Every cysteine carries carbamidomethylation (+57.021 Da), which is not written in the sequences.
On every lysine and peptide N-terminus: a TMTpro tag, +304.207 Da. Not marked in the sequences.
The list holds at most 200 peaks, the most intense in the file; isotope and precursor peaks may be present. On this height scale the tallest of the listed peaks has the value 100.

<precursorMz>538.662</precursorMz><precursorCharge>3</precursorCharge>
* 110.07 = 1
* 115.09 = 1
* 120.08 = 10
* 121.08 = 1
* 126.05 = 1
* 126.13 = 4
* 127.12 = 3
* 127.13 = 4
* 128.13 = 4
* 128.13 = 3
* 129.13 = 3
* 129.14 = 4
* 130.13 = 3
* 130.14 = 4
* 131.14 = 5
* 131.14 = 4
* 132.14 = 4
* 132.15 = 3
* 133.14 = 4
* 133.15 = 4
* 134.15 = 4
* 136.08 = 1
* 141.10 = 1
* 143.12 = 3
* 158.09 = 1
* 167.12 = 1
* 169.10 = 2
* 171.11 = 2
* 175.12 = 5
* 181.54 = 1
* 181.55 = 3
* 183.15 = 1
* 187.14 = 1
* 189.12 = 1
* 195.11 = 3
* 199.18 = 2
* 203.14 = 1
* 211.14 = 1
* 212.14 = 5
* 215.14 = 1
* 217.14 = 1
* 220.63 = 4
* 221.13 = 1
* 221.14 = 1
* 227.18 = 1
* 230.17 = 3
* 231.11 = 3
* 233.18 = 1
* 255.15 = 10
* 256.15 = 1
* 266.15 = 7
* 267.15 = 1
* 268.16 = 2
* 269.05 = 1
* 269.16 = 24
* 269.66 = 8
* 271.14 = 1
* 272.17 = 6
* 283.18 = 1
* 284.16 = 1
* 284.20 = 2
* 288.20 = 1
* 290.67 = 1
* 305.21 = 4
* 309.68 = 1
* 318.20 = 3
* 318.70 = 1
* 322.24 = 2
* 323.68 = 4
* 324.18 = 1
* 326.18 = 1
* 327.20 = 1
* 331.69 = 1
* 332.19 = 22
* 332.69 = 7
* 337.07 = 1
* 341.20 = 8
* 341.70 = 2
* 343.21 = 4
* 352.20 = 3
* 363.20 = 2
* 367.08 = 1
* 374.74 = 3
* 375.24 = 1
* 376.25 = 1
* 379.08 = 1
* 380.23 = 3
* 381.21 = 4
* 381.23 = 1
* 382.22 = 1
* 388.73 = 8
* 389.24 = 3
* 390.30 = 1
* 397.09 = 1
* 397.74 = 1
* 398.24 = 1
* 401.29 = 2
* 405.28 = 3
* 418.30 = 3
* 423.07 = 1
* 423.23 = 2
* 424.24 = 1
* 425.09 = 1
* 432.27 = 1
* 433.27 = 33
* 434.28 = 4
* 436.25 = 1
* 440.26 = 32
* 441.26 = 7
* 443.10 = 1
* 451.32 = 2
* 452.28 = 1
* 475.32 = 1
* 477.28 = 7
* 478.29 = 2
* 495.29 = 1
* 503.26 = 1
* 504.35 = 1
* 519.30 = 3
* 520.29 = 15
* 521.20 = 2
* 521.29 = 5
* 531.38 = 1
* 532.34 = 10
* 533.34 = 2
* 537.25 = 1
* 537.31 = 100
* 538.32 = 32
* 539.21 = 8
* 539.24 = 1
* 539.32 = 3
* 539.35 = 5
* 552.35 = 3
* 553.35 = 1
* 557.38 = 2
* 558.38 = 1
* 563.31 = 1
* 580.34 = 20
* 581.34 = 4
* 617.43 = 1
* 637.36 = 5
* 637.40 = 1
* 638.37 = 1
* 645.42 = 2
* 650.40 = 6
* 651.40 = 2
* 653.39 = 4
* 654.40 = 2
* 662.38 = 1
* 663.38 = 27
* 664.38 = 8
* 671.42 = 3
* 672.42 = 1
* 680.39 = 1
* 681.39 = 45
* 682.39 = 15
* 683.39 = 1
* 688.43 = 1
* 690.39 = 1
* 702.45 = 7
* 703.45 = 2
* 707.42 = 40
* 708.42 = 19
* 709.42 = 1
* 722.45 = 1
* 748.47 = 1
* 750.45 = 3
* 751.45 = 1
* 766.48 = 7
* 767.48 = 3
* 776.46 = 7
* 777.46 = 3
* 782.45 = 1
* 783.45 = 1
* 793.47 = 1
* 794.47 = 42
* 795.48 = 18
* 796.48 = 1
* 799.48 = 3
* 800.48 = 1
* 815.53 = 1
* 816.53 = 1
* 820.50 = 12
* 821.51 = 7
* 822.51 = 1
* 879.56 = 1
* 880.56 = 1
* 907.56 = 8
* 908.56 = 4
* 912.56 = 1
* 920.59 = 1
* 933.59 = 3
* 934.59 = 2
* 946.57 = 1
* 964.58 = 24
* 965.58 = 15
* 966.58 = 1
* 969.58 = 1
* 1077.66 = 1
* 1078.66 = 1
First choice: QFTLIGIPPAPR
P(correct): 99%
Modifications: only the fixed ones
Elemental formula: C70[13C]7H125N17[15N]2O18
Share of listed intensity explained: 65%
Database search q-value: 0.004
From protein: Stress-70 protein, mitochondrial (Hspa9, P38647)
Neutral mass: 1612.964 Da
Cleavage: one end was not made by the enzyme
Residues the ladder does not order: none
Peaks accounted for: Imm-F (120.08) | Imm-F iso1 (121.08) | tag reporter (126.13) | tag reporter (127.12) | tag reporter (127.13) | tag reporter (128.13) | tag reporter (128.13) | tag reporter (129.13) | tag reporter (129.14) | tag reporter (130.13) | tag reporter (130.14) | tag reporter (131.14) | tag reporter (131.14) | tag reporter (132.14) | tag reporter (132.15) | tag reporter (133.14) | tag reporter (133.15) | tag reporter (134.15) | internal-PA-CO (141.10) | internal-IG-CO (143.12) | y1-NH3 (158.09) | internal-PP-CO (167.12) | internal-PA (169.10) | internal-IG (171.11) | y1 (175.12) | internal-IP-CO (183.15) | internal-TL-CO (187.14) | internal-PP (195.11) | internal-LI-CO (199.18) | internal-IP (211.14) | internal-TL (215.14) | y4++ (220.63) | y4++ iso1 (221.14) | internal-LI (227.18) | y2-NH3 (255.15) | y2-NH3 iso1 (256.15) | internal-PPA (266.15) | internal-PPA iso1 (267.15) | internal-GIP (268.16) | y5++ (269.16) | y5++ iso1 (269.66) | y2 (272.17) | internal-LIG (284.20) | whole tag (305.21) | y3-NH3 (326.18) | y3 (343.21) | internal-PPAP (363.20) | a1 (405.28) | y4-NH3 (423.23) | y4-NH3 iso1 (424.24) | b1 (433.27) | b1 iso1 (434.28) | y4 (440.26) | y4 iso1 (441.26) | y5-NH3 (520.29) | y5-NH3 iso1 (521.29) | a2 (552.35) | a2 iso1 (553.35) | b2-NH3 (563.31) | b2 (580.34) | b2 iso1 (581.34) | y6 (650.40) | y6 iso1 (651.40) | a3 (653.39) | a3 iso1 (654.40) | b3-H2O (663.38) | b3-H2O iso1 (664.38) | b3 (681.39) | b3 iso1 (682.39) | b3 iso2 (683.39) | y7-NH3 (690.39) | y7 (707.42) | y7 iso1 (708.42) | y7 iso2 (709.42) | a4 (766.48) | a4 iso1 (767.48) | b4-H2O (776.46) | b4-H2O iso1 (777.46) | b4 (794.47) | b4 iso1 (795.48) | b4 iso2 (796.48) | y8 (820.50) | y8 iso1 (821.51) | y8 iso2 (822.51) | a5 (879.56) | a5 iso1 (880.56) | b5 (907.56) | b5 iso1 (908.56) | y9 (933.59) | y9 iso1 (934.59) | b6-H2O (946.57) | b6 (964.58) | b6 iso1 (965.58) | b6 iso2 (966.58) | b7 (1077.66) | b7 iso1 (1078.66)

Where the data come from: Organism: Mus musculus. The study compares seven quantitative proteomics strategies (label-free DDA, BoxCar, DIA, and several TMTpro methods including MS2, SPS-MS3, real-time search and complementary ion quantification) on cerebellum from wild type and Fmr1 knockout mice, a model of Fragile X Syndrome. Four biological replicates per genotype, each pooled from three mice, were prepared. In TMT runs all samples of both genotypes are multiplexed in one run. Recorded for this sample: material: cerebellum; tmt mix: wild type and Fmr1 knockout. Peptides were produced with trypsin as the protease. Mass spectrometer: Orbitrap Eclipse. Fragmentation method: HCD.